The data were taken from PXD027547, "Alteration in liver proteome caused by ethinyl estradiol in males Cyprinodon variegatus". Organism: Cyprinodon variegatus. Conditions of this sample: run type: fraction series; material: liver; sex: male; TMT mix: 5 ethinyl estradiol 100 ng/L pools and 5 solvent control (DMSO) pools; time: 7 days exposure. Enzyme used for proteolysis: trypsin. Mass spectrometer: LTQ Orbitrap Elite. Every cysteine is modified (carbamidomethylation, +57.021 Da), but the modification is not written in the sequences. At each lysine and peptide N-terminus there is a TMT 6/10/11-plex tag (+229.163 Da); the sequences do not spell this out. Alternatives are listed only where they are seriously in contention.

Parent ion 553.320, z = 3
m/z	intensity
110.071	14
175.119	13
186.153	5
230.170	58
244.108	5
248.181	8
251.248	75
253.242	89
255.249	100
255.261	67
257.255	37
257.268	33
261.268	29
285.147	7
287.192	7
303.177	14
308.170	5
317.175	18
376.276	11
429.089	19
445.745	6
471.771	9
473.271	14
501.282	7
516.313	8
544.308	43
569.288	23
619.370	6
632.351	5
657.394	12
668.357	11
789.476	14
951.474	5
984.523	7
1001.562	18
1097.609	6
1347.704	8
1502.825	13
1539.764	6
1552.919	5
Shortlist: {"GWAIPDKEQR": 0.99}
PTMs: only the fixed ones | Monoisotopic mass: 1656.9353 Da | Share of listed intensity explained: 26% | Cleavages seen: 7 of 9 | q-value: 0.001 | Residues the ladder does not order: P5-D6, K7-E8
Fragment assignments: 175.119 (y1), 230.170 (cleaved tag), 287.192 (b1), 303.177 (y2), 473.271 (b2), 501.282 (y6++), 516.313 (a3), 544.308 (b3), 657.394 (b4), 789.476 (y4), 984.523 (y6-NH3), 1001.562 (y6), 1097.609 (y7-NH3)